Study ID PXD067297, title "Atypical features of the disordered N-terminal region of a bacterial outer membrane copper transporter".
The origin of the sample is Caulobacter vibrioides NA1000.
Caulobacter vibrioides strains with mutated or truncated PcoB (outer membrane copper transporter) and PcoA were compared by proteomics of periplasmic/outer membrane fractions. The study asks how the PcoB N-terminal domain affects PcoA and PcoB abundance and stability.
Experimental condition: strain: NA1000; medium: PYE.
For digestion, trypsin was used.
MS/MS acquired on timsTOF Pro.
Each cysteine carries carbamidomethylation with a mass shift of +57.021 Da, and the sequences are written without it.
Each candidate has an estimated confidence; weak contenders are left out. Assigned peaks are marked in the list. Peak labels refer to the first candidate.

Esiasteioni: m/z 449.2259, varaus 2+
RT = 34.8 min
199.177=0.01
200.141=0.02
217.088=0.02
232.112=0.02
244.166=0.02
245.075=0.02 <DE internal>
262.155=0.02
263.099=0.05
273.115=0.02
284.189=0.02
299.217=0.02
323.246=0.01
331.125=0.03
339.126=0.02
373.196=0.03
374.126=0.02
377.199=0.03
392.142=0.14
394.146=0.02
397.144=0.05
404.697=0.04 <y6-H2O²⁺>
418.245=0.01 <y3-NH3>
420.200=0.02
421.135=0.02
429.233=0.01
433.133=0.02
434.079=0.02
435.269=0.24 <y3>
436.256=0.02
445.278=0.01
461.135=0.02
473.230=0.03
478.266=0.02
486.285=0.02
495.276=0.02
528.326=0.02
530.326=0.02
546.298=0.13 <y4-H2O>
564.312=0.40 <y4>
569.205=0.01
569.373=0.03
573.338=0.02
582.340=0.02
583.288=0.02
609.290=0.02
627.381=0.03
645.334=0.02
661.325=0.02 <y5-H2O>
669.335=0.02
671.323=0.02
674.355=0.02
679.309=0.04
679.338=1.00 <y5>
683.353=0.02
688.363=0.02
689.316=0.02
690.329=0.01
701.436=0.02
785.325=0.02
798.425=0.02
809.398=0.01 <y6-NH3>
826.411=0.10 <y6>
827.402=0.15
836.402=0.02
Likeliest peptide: AFDEFLR [almost certain]
PTMs: none
Chemical formula: C42H60N10O12
Monoisotopic mass: 896.4392 Da
Mass error: -2.2 ppm
Cleavages seen: 4 of 6
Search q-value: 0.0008
Protein: Lrp-family transcriptional regulator (CCNA_03281, A0A0H3CCW8)
Observed mass: 896.437 Da